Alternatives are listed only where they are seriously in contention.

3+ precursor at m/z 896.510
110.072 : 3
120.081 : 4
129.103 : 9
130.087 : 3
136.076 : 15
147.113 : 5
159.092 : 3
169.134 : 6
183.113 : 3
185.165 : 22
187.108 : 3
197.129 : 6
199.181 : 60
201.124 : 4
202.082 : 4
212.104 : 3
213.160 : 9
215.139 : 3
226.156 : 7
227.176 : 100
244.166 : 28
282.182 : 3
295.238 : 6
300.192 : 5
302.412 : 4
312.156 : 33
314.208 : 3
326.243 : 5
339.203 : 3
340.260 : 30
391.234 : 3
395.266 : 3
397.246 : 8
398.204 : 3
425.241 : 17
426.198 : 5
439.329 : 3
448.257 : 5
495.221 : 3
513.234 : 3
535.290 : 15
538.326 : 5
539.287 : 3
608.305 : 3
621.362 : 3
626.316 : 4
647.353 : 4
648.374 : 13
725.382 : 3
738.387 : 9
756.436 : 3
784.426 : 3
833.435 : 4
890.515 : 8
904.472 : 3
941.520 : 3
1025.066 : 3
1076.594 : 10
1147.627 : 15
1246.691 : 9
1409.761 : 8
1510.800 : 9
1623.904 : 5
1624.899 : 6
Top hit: LLIVSNPVDILTYVAWK[GG]ISGFPK 99%
Modifications: a diglycine remnant of ubiquitin on K17; Molecular formula: C129H203N29O33; Calculated mass: 2686.5098 Da; Matched intensity: 86%; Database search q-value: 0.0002; Protein match: L-lactate dehydrogenase A chain (LDHA, P00338); Protein's organism: Homo sapiens; Neutral mass: 2686.508 Da; Order taken from the database: S5-I10
Fragment annotation: b2+ (227.176), a2+ (199.181), int PVD (312.156), b3+ (340.260), y2+ (244.166), int IV-CO (185.165), int PVDI (425.241), y9+ (1147.627), imm. Y (136.076), y5+ (535.290), y6+ (648.374), y8+ (1076.594), y10+ (1246.691), y12+ (1510.800), y1-H2O+ (129.103), int IV (213.160), y11+ (1409.761), y7+ (890.515), y2-H2O+ (226.156), y13+ iso1 (1624.899), int PV (197.129), int PV-CO (169.134), int LIV (326.243), int IVS (300.192), y13+ (1623.904), int PVDIL (538.326), y4+ (448.257), y1+ (147.113), int NPVD (426.198), int SN (202.082), int IS (201.124), imm. F (120.081), y3+ (391.234), b4+ (439.329), int VSNP (398.204), imm. W (159.092), int IVS-H2O (282.182), int IS-H2O (183.113), int LT (215.139), int NP (212.104), int VS (187.108), y1-NH3+ (130.087)

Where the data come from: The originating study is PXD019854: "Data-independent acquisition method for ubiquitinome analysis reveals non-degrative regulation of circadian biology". Organism(s): Homo sapiens. Recorded for this sample: strain: U2OS; material: cells; treatment: MG132 (proteasome inhibitor); dose: 10 µM; time: 4 h; medium: DMEM with 10% fetal bovine serum; extract: diGly (K-ε-GG) antibody enrichment; fraction: pool P1. Digested with trypsin. Fragmentation was carried out by HCD, with Q Exactive as the instrument.